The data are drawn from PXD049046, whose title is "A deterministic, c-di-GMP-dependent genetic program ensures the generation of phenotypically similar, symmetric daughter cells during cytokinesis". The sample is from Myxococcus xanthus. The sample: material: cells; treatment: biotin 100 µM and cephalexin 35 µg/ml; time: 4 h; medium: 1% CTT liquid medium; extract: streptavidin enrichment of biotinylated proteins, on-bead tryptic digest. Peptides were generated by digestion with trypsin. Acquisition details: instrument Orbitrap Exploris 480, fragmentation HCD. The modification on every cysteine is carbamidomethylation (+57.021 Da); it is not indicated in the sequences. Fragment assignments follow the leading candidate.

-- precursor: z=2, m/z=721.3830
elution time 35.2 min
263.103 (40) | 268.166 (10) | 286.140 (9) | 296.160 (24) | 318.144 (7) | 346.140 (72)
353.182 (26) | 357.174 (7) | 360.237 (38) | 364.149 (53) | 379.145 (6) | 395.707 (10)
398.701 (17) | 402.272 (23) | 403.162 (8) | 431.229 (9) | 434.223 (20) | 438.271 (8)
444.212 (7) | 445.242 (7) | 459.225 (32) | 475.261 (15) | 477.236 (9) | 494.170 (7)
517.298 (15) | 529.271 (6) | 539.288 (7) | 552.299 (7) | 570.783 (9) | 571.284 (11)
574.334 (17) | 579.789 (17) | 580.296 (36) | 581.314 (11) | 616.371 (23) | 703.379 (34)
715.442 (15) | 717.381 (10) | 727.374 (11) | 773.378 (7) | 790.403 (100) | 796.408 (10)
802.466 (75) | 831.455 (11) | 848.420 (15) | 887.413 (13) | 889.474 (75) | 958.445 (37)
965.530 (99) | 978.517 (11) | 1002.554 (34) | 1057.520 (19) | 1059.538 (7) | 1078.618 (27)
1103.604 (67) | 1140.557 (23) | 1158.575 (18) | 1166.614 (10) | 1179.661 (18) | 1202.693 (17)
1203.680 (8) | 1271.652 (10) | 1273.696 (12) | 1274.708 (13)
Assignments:
* 402.272 = y4
* 517.298 = y5
* 616.371 = y6
* 715.442 = y7
* 802.466 = y8
* 965.530 = y9
* 1078.618 = y10
* 1179.661 = y11
* 263.103 = b2
* 364.149 = b3
* 477.236 = b4
* 346.140 = b3-H2O
* 459.225 = b4-H2O
Proposed sequence: DFTLYSVVDGVVK
Probability correct: 99%
PTMs: none
Error: +1.0 ppm
Cleavages seen: 8 of 12
Organism: Myxococcus xanthus
Measured neutral mass: 1440.751 Da